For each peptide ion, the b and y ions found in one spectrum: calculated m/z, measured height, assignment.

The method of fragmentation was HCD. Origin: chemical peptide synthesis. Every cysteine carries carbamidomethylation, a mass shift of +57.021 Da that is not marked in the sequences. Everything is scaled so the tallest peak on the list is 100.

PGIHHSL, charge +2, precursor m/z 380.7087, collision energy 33
- 110.071:100 [Imm-H]
- 132.102:12 [y1]
- 155.081:30 [b2]
- 219.134:17 [y2]
- 247.130:8 [y4²⁺]
- 268.166:6 [b3]
- 271.645:10 [b5²⁺]
- 315.161:8 [b6²⁺]
- 356.193:40 [y3]
- 405.224:24 [b4]
- 493.252:20 [y4]
- 542.283:7 [b5]
- 663.357:23 [y6]

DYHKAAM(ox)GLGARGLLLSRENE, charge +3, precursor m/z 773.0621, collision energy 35
- 148.060:10 [y1]
- 262.103:7 [y2]
- 279.098:2 [b2]
- 416.156:100 [b3]
- 544.251:24 [b4]
- 615.289:19 [b5]
- 629.349:2 [y11²⁺]
- 634.279:10 [y5]
- 657.860:10 [y12²⁺]
- 686.326:7 [b6]
- 714.402:7 [y13²⁺]
- 729.370:2 [b14²⁺]
- 742.913:21 [y14²⁺]
- 747.363:10 [y6]
- 785.912:5 [b15²⁺]
- 816.430:5 [y15²⁺]
- 842.454:14 [b16²⁺]
- 851.949:12 [y16²⁺]
- 860.447:10 [y7]
- 887.467:45 [y17²⁺]
- 951.515:21 [y18²⁺]
- 973.531:5 [y8]
- 1030.553:7 [y9]

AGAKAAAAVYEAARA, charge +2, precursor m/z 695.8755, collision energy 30
- 200.103:28 [b3]
- 246.156:2 [y2]
- 317.193:3 [y3]
- 328.198:7 [b4]
- 388.230:12 [y4]
- 399.235:21 [b5]
- 470.272:46 [b6]
- 502.264:3 [b11²⁺]
- 517.273:9 [y5]
- 541.309:25 [b7]
- 596.328:7 [y12²⁺]
- 612.346:12 [b8]
- 651.352:9 [b14²⁺]
- 660.357:28 [y14²⁺]
- 680.336:35 [y6]
- 711.415:11 [b9]
- 779.405:28 [y7]
- 850.442:50 [y8]
- 874.478:3 [b10]
- 921.479:77 [y9]
- 992.516:100 [y10]
- 1003.521:3 [b11]
- 1191.648:2 [y12]

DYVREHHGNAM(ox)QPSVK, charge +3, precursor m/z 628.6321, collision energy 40
- 147.113:47 [y1]
- 246.181:20 [y2]
- 279.098:11 [b2]
- 333.213:11 [y3]
- 378.166:3 [b3]
- 400.688:3 [b6²⁺]
- 430.266:56 [y4]
- 469.217:14 [b7²⁺]
- 497.728:20 [b8²⁺]
- 534.267:17 [b4]
- 542.764:7 [y10²⁺]
- 554.750:49 [b9²⁺]
- 558.325:4 [y5]
- 590.268:61 [b10²⁺]
- 611.293:2 [y11²⁺]
- 663.310:27 [b5]
- 663.786:40 [b11²⁺]
- 727.815:24 [b12²⁺]
- 776.397:2 [y7]
- 800.369:100 [b6]
- 819.858:3 [b14²⁺]
- 890.440:3 [y8]
- 937.427:16 [b7]
- 947.461:8 [y9]
- 994.449:2 [b8]
- 1179.529:4 [b10]

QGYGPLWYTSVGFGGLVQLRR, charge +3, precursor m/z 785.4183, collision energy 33
- 175.119:14 [y1]
- 186.087:13 [b2]
- 349.151:12 [b3]
- 406.172:2 [b4]
- 449.783:3 [y8²⁺]
- 523.317:2 [y9²⁺]
- 551.828:9 [y10²⁺]
- 601.362:6 [y11²⁺]
- 644.878:14 [y12²⁺]
- 695.402:44 [y13²⁺]
- 776.933:96 [y14²⁺]
- 869.973:100 [y15²⁺]
- 926.515:14 [y16²⁺]
- 975.041:44 [y17²⁺]
- 1003.552:59 [y18²⁺]
- 1085.084:27 [y19²⁺]
- 1102.648:3 [y10]
- 1113.595:13 [y20²⁺]